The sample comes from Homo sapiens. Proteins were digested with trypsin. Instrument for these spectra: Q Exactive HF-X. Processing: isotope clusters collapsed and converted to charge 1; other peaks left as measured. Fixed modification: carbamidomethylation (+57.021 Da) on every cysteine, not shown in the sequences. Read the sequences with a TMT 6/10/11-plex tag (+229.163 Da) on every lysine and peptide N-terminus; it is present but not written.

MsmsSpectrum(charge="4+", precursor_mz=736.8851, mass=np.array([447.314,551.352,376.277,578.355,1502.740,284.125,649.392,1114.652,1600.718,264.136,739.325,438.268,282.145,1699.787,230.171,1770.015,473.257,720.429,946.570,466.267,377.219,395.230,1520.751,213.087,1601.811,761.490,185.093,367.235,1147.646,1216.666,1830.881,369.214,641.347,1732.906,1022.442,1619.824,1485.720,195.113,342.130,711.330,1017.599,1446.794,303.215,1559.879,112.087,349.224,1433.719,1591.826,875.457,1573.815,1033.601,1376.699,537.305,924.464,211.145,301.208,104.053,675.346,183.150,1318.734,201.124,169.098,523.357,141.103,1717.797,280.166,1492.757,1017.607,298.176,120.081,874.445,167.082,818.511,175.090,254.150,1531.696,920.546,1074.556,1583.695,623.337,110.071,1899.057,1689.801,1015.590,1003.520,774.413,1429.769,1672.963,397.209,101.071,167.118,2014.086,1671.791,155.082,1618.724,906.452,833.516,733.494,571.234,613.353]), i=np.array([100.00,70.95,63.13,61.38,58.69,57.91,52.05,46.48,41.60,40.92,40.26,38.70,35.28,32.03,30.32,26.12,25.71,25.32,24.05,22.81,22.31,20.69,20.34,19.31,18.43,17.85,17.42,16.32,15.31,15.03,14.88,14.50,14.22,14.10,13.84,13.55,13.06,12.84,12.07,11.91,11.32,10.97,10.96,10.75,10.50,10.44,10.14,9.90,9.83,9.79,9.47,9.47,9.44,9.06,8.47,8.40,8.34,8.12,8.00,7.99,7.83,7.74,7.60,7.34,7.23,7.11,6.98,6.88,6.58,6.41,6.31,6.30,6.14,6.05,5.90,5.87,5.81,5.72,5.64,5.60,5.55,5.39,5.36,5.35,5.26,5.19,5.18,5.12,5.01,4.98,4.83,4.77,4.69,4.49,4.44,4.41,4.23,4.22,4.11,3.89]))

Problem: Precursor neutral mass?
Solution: Using (m/z − 1.00728) × 4, the mass is 2943.511 Da.

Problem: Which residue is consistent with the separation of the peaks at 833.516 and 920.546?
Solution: A gap of 87.030 fits serine (S), residue mass 87.032.

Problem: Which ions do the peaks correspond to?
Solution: y1+ 376.277, y2+ 447.314, y3+ 578.355, y4+ 649.392, y5+ 720.429, y6+ 833.516, y7+ 920.546, y8+ 1017.599, y9+ 1114.652, b1+ 301.208, b2+ 438.268, b3+ 551.352, b5+ 761.490, b6+ 818.511, b7+ 946.570, b8+ 1033.601, b9+ 1147.646, b12+ 1531.696, b13+ 1618.724, b14+ 1717.797, b15+ 1830.881, b8-H2O+ 1015.590, b10-H3PO4+ 1216.666, b11-H3PO4+ 1376.699, b12-H3PO4+ 1433.719, b13-H3PO4+ 1520.751, b13-H2O+ 1600.718, b14-H3PO4+ 1619.824, b14-H2O+ 1699.787, b15-H3PO4+ 1732.906, a3+ 523.357, a5+ 733.494, a14+ 1689.801, internal PS-H2O 167.082, internal PP-CO 167.118, internal LP-CO 183.150, internal PS 185.093, internal PP 195.113, internal SL 201.124, internal LP 211.145, internal PPS-H2O 264.136, internal PSL-H2O 280.166, internal PPS 282.145, internal PSL 298.176, internal PSLA 369.214, internal LPPS 395.230, internal PPSLA 466.267, internal PPSLAA 537.305, imm Q 101.071, imm M 104.053, imm H 110.071, intact tag 230.171

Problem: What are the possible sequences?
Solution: AHLPLGQSNS(+79.97)CGSVLPPSLAAMAK (probable)

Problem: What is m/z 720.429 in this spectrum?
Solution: The ion at m/z 720.429 is y5+, corresponding to the last 5 residues (AAMAK), charge 1+.

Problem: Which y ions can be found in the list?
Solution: y1, y2, y3, y4, y5, y6, y7, y8 and y9.

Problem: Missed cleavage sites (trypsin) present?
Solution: No site was missed.

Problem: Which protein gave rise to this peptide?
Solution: Pleckstrin homology-like domain family B member 2 (PHLDB2, Q86SQ0), residues 925 to 948.